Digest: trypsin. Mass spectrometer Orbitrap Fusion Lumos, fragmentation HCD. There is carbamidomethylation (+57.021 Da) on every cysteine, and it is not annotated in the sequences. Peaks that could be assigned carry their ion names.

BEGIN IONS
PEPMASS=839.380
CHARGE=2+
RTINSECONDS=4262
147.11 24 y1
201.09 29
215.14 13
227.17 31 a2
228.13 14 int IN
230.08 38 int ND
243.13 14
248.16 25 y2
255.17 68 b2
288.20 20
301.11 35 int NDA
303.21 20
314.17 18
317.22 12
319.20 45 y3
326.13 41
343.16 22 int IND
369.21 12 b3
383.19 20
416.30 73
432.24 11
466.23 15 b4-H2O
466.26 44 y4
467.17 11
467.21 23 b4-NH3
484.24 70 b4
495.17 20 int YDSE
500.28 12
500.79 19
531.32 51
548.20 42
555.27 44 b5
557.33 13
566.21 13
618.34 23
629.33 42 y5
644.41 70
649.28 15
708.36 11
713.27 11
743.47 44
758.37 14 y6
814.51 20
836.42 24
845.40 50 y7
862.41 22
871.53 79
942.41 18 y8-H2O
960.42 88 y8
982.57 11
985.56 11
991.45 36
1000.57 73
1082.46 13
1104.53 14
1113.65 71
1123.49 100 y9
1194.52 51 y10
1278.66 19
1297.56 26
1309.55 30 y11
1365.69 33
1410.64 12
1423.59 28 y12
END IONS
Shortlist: {"[Formyl]-LINDAYDSEYFATK": "fairly high, 85%"}
Mods: formylation on the N-terminus; Molecular formula: C76H108N16O27; Theoretical neutral mass: 1676.7570 Da; Share of listed intensity explained: 47%; Cleavages seen: 12 of 13; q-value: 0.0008; Observed mass: 1676.745 Da; Order taken from the database: L1-I2